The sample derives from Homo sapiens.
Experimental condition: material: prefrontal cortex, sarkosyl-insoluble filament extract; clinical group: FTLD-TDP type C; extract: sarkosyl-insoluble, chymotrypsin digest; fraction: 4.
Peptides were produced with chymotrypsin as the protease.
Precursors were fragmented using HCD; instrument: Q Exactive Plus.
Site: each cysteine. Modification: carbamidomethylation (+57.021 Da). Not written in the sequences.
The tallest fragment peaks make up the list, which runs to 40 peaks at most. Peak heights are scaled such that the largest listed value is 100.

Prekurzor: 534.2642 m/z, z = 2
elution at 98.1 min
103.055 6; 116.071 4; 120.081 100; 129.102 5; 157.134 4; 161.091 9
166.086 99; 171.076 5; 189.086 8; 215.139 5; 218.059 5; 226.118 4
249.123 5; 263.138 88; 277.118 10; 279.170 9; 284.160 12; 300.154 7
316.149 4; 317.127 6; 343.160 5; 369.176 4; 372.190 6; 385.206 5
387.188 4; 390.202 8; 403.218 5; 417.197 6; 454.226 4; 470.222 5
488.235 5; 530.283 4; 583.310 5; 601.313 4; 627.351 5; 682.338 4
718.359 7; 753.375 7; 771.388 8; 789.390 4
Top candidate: EFLVGCVPF (prob. 65%) or TSLDAVVTDF (prob. 5%) or something else (prob. 30%)
Neutral mass: 1066.514 Da
Fragment assignments for the leading candidate: 120.081: immonium F, 166.086: y1, 218.059: internal-GC, 249.123: a2, 263.138: y2, 277.118: b2, 317.127: internal-VGC, 372.190: b3-H2O, 390.202: b3